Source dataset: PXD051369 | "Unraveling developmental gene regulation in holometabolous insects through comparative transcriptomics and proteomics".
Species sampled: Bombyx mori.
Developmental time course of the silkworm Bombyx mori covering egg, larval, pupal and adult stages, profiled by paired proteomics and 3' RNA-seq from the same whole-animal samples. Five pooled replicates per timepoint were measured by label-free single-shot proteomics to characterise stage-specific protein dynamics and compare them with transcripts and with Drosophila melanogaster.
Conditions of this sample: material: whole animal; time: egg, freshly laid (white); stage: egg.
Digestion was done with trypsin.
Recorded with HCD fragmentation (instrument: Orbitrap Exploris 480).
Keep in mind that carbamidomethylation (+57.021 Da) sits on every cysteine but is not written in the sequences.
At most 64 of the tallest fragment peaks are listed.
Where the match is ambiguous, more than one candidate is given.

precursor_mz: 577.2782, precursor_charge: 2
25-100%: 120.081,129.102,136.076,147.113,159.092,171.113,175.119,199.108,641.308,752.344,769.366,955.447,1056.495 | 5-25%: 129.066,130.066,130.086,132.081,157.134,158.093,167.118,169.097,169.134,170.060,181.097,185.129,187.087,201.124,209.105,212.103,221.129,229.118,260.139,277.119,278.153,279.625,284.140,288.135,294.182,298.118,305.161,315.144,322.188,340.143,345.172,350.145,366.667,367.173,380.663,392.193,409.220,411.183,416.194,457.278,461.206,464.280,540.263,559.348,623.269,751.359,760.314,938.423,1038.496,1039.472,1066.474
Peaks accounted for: 120.081 is Imm-F, 158.093 is y1-17, 159.092 is Imm-W, 171.113 is a2, 175.119 is y1, 181.097 is b2-18, 199.108 is b2, 260.139 is internal TW-28, 288.135 is internal TW, 305.161 is y2-17, 315.144 is internal WQ, 322.188 is y2, 367.173 is b3-18, 392.193 is y3-17, 409.220 is y3, 416.194 is internal TWQ, 540.263 is y4, 641.308 is y5, 751.359 is y6-18, 752.344 is y6-17, 769.366 is y6, 938.423 is y7-17, 955.447 is y7, 1039.472 is y8-17, 1056.495 is y8
Match: PTWQTMSFR
Confidence: near certain
Alternative assignments: none
Modifications: none
Theoretical neutral mass: 1152.5386 Da
Error: +2.8 ppm
Intensity explained: 64%
Bonds covered: 8 of 8
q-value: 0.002
Residues the ladder does not order: none